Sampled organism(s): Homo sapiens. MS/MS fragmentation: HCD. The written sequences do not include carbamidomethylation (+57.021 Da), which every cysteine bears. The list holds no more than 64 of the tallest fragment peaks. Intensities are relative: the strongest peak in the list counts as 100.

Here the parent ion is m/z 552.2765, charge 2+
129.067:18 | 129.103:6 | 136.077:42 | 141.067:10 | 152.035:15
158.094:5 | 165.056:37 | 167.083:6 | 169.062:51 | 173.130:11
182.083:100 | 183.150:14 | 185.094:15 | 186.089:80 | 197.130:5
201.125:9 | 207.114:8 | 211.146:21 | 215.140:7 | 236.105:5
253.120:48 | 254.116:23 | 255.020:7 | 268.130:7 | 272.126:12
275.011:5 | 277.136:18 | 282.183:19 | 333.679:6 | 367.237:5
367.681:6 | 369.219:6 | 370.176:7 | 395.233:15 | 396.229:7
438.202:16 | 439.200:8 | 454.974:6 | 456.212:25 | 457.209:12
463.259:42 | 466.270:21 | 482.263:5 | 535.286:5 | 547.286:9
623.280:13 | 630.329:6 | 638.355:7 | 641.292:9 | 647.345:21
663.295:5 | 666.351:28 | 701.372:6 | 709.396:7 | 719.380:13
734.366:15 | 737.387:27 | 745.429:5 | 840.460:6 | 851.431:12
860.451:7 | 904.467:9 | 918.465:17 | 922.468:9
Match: GQPSSPSPLAY
Estimated confidence: firm
Mods: none | Monoisotopic mass: 1102.5295 Da | Precursor mass error: +8.1 ppm | Matched intensity: 64% | Cleavages seen: 6 of 10 | Source protein: Nodal homolog (NODAL, Q96S42) | Position in protein: 33-43 | Taxon: Homo sapiens
Annotated peaks: 136.077: imm(Y), 158.094: a2, 167.083: int(PS-H2O), 169.062: b2-NH3, 182.083: y1, 183.150: int(PL-CO), 185.094: int(PS), 186.089: b2, 211.146: int(PL), 253.120: y2, 254.116: int(PSS-H2O), 272.126: int(PSS), 282.183: int(PLA), 369.219: int(SPLA), 370.176: b4, 395.233: int(PSPL), 439.200: b5-H2O, 456.212: int(PSSPS), 457.209: b5, 463.259: y4, 466.270: int(PSPLA), 623.280: b7-H2O, 641.292: b7, 647.345: y6, 851.431: b9, 904.467: b10-H2O, 918.465: y9, 922.468: b10